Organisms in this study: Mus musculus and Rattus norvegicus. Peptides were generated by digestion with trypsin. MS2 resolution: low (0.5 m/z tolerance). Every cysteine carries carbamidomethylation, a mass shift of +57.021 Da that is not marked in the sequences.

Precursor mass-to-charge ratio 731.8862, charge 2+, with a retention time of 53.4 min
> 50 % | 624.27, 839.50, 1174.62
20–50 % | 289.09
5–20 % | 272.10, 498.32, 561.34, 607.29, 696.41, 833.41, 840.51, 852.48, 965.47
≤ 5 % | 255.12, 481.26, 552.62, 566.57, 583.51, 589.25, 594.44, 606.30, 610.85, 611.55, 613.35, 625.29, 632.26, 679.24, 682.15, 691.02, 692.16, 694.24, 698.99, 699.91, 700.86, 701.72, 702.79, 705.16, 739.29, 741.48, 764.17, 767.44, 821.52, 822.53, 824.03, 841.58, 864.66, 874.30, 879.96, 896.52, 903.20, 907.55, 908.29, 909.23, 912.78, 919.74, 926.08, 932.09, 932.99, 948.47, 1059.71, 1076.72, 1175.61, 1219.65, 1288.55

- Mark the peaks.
  y2-NH3 (272.10), y2 (289.09), b4-NH3 (481.26), b4 (498.32), y9^2 (561.34), y5-NH3 (607.29), b5 (611.55), y5 (624.27), y5 13C (625.29), a6 (696.41), y6 (739.29), b7-NH3 (822.53), b7 (839.50), b7 13C (840.51), y7 (852.48), b8 (896.52), y8 (965.47), b9 (1059.71), b10 (1174.62), b10 13C (1175.61), y10-NH3 (1219.65), b11 (1288.55)

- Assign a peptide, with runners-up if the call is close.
  ILDRLLDGYDNR
Posterior probability: 99%